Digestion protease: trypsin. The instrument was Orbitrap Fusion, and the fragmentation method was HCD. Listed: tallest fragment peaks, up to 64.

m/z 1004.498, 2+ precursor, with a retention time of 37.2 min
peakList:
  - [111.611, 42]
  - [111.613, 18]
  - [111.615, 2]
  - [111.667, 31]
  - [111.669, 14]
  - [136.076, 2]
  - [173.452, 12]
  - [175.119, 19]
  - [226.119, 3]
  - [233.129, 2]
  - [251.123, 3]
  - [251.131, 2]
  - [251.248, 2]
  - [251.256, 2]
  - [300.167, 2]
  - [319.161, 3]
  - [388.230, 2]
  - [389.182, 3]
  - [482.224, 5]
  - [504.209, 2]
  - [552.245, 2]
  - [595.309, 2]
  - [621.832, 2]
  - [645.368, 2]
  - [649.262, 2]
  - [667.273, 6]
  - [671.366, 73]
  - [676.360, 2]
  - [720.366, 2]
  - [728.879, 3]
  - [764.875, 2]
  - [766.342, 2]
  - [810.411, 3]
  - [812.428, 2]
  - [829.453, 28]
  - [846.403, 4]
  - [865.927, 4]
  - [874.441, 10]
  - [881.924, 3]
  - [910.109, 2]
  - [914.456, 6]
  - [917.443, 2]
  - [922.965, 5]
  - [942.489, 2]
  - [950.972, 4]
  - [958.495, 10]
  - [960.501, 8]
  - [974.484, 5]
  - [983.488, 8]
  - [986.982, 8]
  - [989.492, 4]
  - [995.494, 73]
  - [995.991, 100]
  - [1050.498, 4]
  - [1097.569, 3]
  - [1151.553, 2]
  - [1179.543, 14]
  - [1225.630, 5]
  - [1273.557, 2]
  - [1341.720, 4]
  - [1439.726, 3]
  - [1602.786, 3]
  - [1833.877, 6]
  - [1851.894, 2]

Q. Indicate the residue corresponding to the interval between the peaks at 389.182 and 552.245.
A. gap=163.063; residue=tyrosine (Y); residue mass=163.063

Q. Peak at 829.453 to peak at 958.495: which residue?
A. The peaks are 129.042 apart, matching glutamate (E) with residue mass 129.043.

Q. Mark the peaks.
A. 995.99 -> p-NH3^2 | 671.37 -> y13^2 | 995.49 -> p-H2O^2 | 829.45 -> y9 | 175.12 -> y1 | 1179.54 -> b9 | 874.44 -> y16^2 | 958.50 -> y10 | 667.27 -> b5 | 1833.88 -> b17 | 914.46 -> y17-NH3^2 | 922.97 -> y17^2 | 1225.63 -> y12-NH3 | 865.93 -> y16-NH3^2 | 1341.72 -> y13 | 1050.50 -> b8 | 846.40 -> b15^2 | 881.92 -> b16^2 | 810.41 -> y15^2 | 1439.73 -> y14-NH3 | 1097.57 -> y11-NH3 | 389.18 -> b3 | 226.12 -> int(PQ) | 728.88 -> y14^2 | 388.23 -> y4 | 552.25 -> b4 | 1151.55 -> a9 | 766.34 -> b6 | 720.37 -> y14-NH3^2 | 233.13 -> a2 | 621.83 -> y12^2 | 812.43 -> y9-NH3 | 504.21 -> int(PQYD) | 300.17 -> y3-NH3 | 645.37 -> y7 | 649.26 -> b5-H2O | 917.44 -> b17^2 | 136.08 -> Imm-Y

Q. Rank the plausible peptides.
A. YPQYDVQREPSGSIAAAR (confidence 0.99)